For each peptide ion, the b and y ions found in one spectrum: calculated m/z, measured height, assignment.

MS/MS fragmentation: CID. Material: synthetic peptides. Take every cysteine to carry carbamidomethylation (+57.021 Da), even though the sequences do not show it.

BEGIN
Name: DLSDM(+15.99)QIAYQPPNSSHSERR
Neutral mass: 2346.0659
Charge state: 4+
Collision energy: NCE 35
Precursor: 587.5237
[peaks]
> 166.11 → 3 [y(2)++]
> 175.12 → 56 [y(1)+]
> 183.10 → 9 [y(4)+++]
> 228.79 → 138 [y(5)+++]
> 229.12 → 138 [b(2)+]
> 257.80 → 15 [y(6)+++]
> 274.15 → 6 [y(4)++]
> 286.81 → 4 [y(7)+++]
> 316.15 → 30 [b(3)+]
> 331.22 → 151 [y(2)+]
> 357.18 → 22 [y(9)+++]
> 386.20 → 19 [y(6)++]
> 389.53 → 448 [y(10)+++]
> 429.71 → 13 [y(7)++]
> 431.18 → 34 [b(4)+]
> 432.21 → 68 [y(11)+++]
> 460.26 → 40 [y(3)+]
> 486.57 → 344 [y(12)+++]
> 486.73 → 344 [y(8)++]
> 510.25 → 185 [y(13)+++]
> 535.26 → 285 [y(9)++]
> 547.29 → 45 [y(4)+]
> 583.79 → 18 [y(10)++]
> 639.64 → 230 [y(16)+++]
> 647.82 → 633 [y(11)++]
> 684.35 → 22 [y(5)+]
> 706.27 → 155 [b(6)+]
> 729.35 → 999 [y(12)++]
> 744.69 → 32 [y(19)+++]
> 764.87 → 734 [y(13)++]
> 771.39 → 24 [y(6)+]
> 819.36 → 281 [b(7)+]
> 821.41 → 84 [y(14)++]
> 858.42 → 10 [y(7)+]
> 885.44 → 10 [y(15)++]
> 890.39 → 676 [b(8)+]
> 900.90 → 8 [b(16)++]
> 944.41 → 10 [b(17)++]
> 958.96 → 13 [y(16)++]
> 972.46 → 13 [y(8)+]
> 1016.47 → 8 [y(17)++]
> 1053.46 → 53 [b(9)+]
> 1069.51 → 8 [y(9)+]
> 1181.51 → 55 [b(10)+]
END

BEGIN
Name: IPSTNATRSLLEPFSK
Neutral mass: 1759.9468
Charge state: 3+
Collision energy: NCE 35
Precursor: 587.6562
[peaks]
> 211.14 → 42 [b(2)+]
> 234.14 → 12 [y(2)+]
> 298.18 → 4 [b(3)+]
> 304.16 → 3 [y(5)++]
> 360.70 → 12 [y(6)++]
> 381.21 → 5 [y(3)+]
> 399.22 → 10 [b(4)+]
> 417.24 → 2 [y(7)++]
> 421.23 → 10 [b(8)++]
> 460.76 → 7 [y(8)++]
> 464.75 → 40 [b(9)++]
> 478.27 → 99 [y(4)+]
> 513.27 → 26 [b(5)+]
> 521.29 → 72 [b(10)++]
> 577.83 → 84 [b(11)++]
> 589.33 → 1 [y(10)++]
> 607.31 → 24 [y(5)+]
> 624.85 → 42 [y(11)++]
> 642.35 → 70 [b(12)++]
> 681.87 → 102 [y(12)++]
> 685.35 → 10 [b(7)+]
> 690.88 → 4 [b(13)++]
> 720.39 → 100 [y(6)+]
> 732.40 → 149 [y(13)++]
> 764.41 → 24 [b(14)++]
> 775.91 → 999 [y(14)++]
> 807.93 → 28 [b(15)++]
> 824.44 → 982 [y(15)++]
> 833.48 → 11 [y(7)+]
> 920.51 → 11 [y(8)+]
> 928.48 → 10 [b(9)+]
> 1041.57 → 7 [b(10)+]
> 1154.65 → 2 [b(11)+]
> 1283.70 → 6 [b(12)+]
END

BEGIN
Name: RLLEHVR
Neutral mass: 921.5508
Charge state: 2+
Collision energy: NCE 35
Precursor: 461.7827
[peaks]
> 175.12 → 607 [y(1)+]
> 270.19 → 53 [b(2)+]
> 274.19 → 92 [y(2)+]
> 325.19 → 405 [b(5)++]
> 327.19 → 999 [y(5)++]
> 374.73 → 269 [b(6)++]
> 383.28 → 298 [b(3)+]
> 383.73 → 644 [y(6)++]
> 411.25 → 692 [y(3)+]
> 512.32 → 563 [b(4)+]
> 540.29 → 102 [y(4)+]
> 649.38 → 461 [b(5)+]
> 653.37 → 270 [y(5)+]
> 748.45 → 759 [b(6)+]
> 766.46 → 384 [y(6)+]
END

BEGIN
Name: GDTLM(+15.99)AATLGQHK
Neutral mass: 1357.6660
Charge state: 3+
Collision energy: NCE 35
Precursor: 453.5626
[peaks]
> 147.11 → 24 [y(1)+]
> 173.06 → 98 [b(2)+]
> 235.13 → 10 [y(4)++]
> 274.10 → 55 [b(3)+]
> 284.17 → 8 [y(2)+]
> 291.67 → 32 [y(5)++]
> 342.20 → 51 [y(6)++]
> 377.71 → 20 [y(7)++]
> 387.19 → 92 [b(4)+]
> 412.23 → 12 [y(3)+]
> 413.23 → 107 [y(8)++]
> 469.25 → 77 [y(4)+]
> 486.75 → 999 [y(9)++]
> 534.22 → 18 [b(5)+]
> 543.29 → 445 [y(10)++]
> 582.34 → 30 [y(5)+]
> 593.82 → 954 [y(11)++]
> 605.26 → 30 [b(6)+]
> 606.79 → 18 [b(12)++]
> 651.33 → 3 [y(12)++]
> 676.30 → 9 [b(7)+]
> 683.38 → 21 [y(6)+]
> 754.42 → 2 [y(7)+]
> 777.34 → 31 [b(8)+]
END

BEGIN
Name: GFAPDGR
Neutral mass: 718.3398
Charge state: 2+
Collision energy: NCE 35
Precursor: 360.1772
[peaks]
> 175.12 → 5 [y(1)+]
> 205.10 → 375 [b(2)+]
> 222.61 → 66 [y(4)++]
> 232.14 → 40 [y(2)+]
> 258.13 → 247 [y(5)++]
> 276.13 → 636 [b(3)+]
> 347.17 → 8 [y(3)+]
> 373.19 → 5 [b(4)+]
> 444.22 → 999 [y(4)+]
> 488.21 → 18 [b(5)+]
> 515.26 → 641 [y(5)+]
> 545.24 → 1 [b(6)+]
END

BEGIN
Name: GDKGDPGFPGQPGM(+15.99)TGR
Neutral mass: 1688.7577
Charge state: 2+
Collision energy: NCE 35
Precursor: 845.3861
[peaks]
> 301.15 → 35 [b(3)+]
> 333.19 → 10 [y(3)+]
> 358.17 → 17 [b(4)+]
> 410.19 → 3 [y(8)++]
> 436.20 → 1 [b(9)++]
> 458.72 → 10 [y(9)++]
> 473.20 → 591 [b(5)+]
> 480.22 → 2 [y(4)+]
> 532.25 → 5 [y(10)++]
> 537.24 → 7 [y(5)+]
> 560.76 → 2 [y(11)++]
> 570.25 → 109 [b(6)+]
> 577.27 → 11 [b(12)++]
> 605.78 → 1 [b(13)++]
> 609.29 → 79 [y(12)++]
> 627.27 → 27 [b(7)+]
> 634.30 → 248 [y(6)+]
> 666.80 → 3 [y(13)++]
> 679.30 → 2 [b(14)++]
> 695.31 → 13 [y(14)++]
> 729.82 → 1 [b(15)++]
> 758.33 → 5 [b(16)++]
> 759.36 → 230 [y(15)++]
> 762.36 → 14 [y(7)+]
> 774.34 → 433 [b(8)+]
> 816.88 → 10 [y(16)++]
> 819.38 → 28 [y(8)+]
> 871.39 → 8 [b(9)+]
> 916.43 → 630 [y(9)+]
> 928.42 → 15 [b(10)+]
> 1056.47 → 232 [b(11)+]
> 1063.50 → 38 [y(10)+]
> 1120.52 → 25 [y(11)+]
> 1153.53 → 219 [b(12)+]
> 1210.55 → 5 [b(13)+]
> 1217.57 → 999 [y(12)+]
> 1332.60 → 19 [y(13)+]
> 1357.58 → 8 [b(14)+]
> 1389.62 → 31 [y(14)+]
> 1458.63 → 4 [b(15)+]
> 1515.65 → 3 [b(16)+]
> 1517.72 → 1 [y(15)+]
END

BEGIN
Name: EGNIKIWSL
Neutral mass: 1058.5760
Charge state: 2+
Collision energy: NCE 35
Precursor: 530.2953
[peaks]
> 187.07 → 14 [b(2)+]
> 219.13 → 503 [y(2)+]
> 301.11 → 103 [b(3)+]
> 328.19 → 3 [b(6)++]
> 405.21 → 305 [y(3)+]
> 414.20 → 160 [b(4)+]
> 421.23 → 12 [b(7)++]
> 437.26 → 30 [y(7)++]
> 464.75 → 286 [b(8)++]
> 465.77 → 81 [y(8)++]
> 518.30 → 152 [y(4)+]
> 542.29 → 26 [b(5)+]
> 646.39 → 999 [y(5)+]
> 655.38 → 161 [b(6)+]
> 759.48 → 111 [y(6)+]
> 841.46 → 340 [b(7)+]
> 873.52 → 43 [y(7)+]
> 928.49 → 214 [b(8)+]
> 930.54 → 14 [y(8)+]
END